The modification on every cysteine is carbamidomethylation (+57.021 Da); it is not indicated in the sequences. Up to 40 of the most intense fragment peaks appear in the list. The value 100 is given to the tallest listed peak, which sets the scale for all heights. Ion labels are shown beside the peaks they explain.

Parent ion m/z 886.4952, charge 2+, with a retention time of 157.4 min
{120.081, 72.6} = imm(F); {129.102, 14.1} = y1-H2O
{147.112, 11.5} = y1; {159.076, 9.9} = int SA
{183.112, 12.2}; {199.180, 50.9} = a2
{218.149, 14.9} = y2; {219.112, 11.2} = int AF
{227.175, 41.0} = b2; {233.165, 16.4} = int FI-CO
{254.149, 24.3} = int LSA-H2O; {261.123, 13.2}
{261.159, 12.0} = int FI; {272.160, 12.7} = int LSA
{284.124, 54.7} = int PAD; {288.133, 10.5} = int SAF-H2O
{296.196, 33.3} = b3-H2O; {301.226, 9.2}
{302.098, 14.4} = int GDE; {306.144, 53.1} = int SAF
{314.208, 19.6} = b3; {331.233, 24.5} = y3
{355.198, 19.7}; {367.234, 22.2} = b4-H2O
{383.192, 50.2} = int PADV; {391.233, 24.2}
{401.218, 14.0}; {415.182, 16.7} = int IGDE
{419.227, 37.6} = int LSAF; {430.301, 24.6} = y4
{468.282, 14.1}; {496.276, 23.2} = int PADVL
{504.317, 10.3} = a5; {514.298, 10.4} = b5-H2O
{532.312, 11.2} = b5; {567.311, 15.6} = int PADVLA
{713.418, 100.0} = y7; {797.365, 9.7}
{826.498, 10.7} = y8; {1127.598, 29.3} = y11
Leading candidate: ILSAFIGDEIPADVLAK
Probability: 99%
Mods: none; Formula: C82H134N18O25; Mass error: -0.5 ppm; Bond coverage: 10 of 16; From protein: Threonine synthase (thrC, B4F2U9); Taxon: Proteus mirabilis; Measured neutral mass: 1770.976 Da; Order not shown by the fragments: A4-F5, G7-E9, P11-D13

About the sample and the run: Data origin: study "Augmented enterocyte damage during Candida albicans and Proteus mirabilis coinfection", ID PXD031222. Species in the dataset: Candida albicans and Proteus mirabilis HI4320. Sample conditions: strain: HI4320; medium: KBM cell culture medium; treatment: none (unconditioned medium); time: 5 h. enzyme=trypsin. Analysis was carried out on Q Exactive HF.